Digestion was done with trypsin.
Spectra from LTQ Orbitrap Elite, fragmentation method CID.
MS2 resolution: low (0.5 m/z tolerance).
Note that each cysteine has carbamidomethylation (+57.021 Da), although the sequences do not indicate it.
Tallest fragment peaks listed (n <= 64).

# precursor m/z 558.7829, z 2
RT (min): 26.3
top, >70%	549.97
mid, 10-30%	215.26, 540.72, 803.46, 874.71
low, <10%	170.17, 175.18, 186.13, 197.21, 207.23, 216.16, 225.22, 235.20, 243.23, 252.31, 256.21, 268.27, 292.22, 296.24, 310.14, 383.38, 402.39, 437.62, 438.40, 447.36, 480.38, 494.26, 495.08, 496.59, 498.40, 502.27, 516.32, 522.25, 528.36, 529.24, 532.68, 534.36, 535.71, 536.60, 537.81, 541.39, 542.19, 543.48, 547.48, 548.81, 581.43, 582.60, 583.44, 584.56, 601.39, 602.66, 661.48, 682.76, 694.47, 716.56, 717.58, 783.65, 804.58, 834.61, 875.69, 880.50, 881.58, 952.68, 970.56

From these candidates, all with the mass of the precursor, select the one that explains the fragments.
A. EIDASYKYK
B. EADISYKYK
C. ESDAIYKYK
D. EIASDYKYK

(D)
b and y ions that find a matching peak: 9 for A, 6 for B, 6 for C and 12 for D.

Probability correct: 99%
Fragment matches:
549.97,parent-H2O²⁺
215.26,a2
803.46,y6
601.39,y4
583.44,y4-H2O
296.24,b3-H2O
310.14,y2
716.56,y5
804.58,y6 isotope
243.23,b2
438.40,y3
498.40,b5-H2O
225.22,b2-H2O
717.58,y5 isotope
516.32,b5
661.48,b6-H2O
383.38,b4-H2O
292.22,y2-H2O
402.39,y6²⁺
584.56,y4-H2O isotope